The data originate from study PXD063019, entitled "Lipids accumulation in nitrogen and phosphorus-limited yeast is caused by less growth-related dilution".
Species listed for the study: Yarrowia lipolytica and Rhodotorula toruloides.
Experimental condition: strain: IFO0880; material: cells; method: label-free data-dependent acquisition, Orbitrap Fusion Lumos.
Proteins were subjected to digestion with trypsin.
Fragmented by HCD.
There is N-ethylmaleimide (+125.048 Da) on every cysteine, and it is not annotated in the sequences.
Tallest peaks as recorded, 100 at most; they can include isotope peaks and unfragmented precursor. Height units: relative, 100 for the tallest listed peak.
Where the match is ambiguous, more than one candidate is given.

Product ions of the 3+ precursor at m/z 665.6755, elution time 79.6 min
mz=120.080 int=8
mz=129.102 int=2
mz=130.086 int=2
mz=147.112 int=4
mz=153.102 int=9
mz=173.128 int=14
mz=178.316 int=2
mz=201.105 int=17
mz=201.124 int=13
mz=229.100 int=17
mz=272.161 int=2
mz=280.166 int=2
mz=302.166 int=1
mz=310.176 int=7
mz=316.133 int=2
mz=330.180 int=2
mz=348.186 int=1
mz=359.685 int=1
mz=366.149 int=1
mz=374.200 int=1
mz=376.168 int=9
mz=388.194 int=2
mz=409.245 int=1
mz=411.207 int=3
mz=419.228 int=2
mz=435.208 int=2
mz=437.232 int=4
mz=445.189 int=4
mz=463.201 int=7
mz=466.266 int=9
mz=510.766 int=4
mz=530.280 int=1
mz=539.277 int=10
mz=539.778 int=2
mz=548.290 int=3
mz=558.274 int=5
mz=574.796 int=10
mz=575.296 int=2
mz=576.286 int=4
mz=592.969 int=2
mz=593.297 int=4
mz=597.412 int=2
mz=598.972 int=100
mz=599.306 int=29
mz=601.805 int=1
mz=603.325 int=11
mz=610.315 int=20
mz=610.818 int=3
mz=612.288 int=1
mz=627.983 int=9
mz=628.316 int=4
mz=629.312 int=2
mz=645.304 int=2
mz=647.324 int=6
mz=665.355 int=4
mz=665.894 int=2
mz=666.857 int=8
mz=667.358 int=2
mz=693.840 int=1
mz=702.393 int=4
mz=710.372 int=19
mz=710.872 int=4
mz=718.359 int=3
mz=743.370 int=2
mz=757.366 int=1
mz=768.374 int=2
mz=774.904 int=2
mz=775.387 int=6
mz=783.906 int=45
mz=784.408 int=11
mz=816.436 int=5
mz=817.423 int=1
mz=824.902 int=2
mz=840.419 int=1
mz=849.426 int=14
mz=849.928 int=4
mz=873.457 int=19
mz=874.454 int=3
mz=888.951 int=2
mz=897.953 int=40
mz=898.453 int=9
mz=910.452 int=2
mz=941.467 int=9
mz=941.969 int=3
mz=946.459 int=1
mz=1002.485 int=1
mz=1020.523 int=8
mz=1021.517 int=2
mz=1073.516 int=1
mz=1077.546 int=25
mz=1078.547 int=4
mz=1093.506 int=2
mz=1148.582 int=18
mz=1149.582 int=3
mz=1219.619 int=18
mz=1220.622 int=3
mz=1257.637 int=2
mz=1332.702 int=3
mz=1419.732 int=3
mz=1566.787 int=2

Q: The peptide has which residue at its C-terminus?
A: K = lysine.

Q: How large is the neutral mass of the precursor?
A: Taking the proton mass 1.00728 off the m/z and then multiplying by 3 gives 1994.005 Da.

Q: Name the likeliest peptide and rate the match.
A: {"ISPMFSIAAGFGNVHGVYK": 0.99}

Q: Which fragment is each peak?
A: 120.080 [imm. F], 129.102 [y1-H2O], 130.086 [y1-NH3], 147.112 [y1], 173.128 [a2], 201.105 [internal PM-CO], 201.124 [b2], 229.100 [internal PM], 272.161 [internal SIA], 280.166 [b3-H2O], 302.166 [y5²⁺], 310.176 [y2], 316.133 [internal SPM], 366.149 [internal MFS], 376.168 [internal PMF], 409.245 [y3], 411.207 [b4-H2O], 419.228 [internal FSIA], 437.232 [y8²⁺], 463.201 [internal SPMF], 466.266 [y4], 510.766 [y9²⁺], 539.277 [y10²⁺], 539.778 [y10²⁺ M+1], 548.290 [a5], 558.274 [b5-H2O], 574.796 [y11²⁺], 575.296 [y11²⁺ M+1], 576.286 [b5], 598.972 [y17³⁺], 599.306 [y17³⁺ M+1], 601.805 [y12-NH3²⁺], 603.325 [y5], 610.315 [y12²⁺], 610.818 [y12²⁺ M+1], 627.983 [y18³⁺], 628.316 [y18³⁺ M+1], 645.304 [b6-H2O], 647.324 [internal PMFSIA], 702.393 [y6], 710.372 [y14²⁺], 710.872 [y14²⁺ M+1], 774.904 [y15-H2O²⁺], 775.387 [y15-NH3²⁺], 783.906 [y15²⁺], 784.408 [y15²⁺ M+1], 816.436 [y7], 840.419 [y16-H2O²⁺], 849.426 [y16²⁺], 849.928 [y16²⁺ M+1], 873.457 [y8], 874.454 [y8 M+1], 888.951 [y17-H2O²⁺], 897.953 [y17²⁺], 898.453 [y17²⁺ M+1], 941.467 [y18²⁺], 941.969 [y18²⁺ M+1], 1020.523 [y9], 1077.546 [y10], 1078.547 [y10 M+1], 1148.582 [y11], 1149.582 [y11 M+1], 1219.619 [y12], 1220.622 [y12 M+1], 1332.702 [y13], 1419.732 [y14]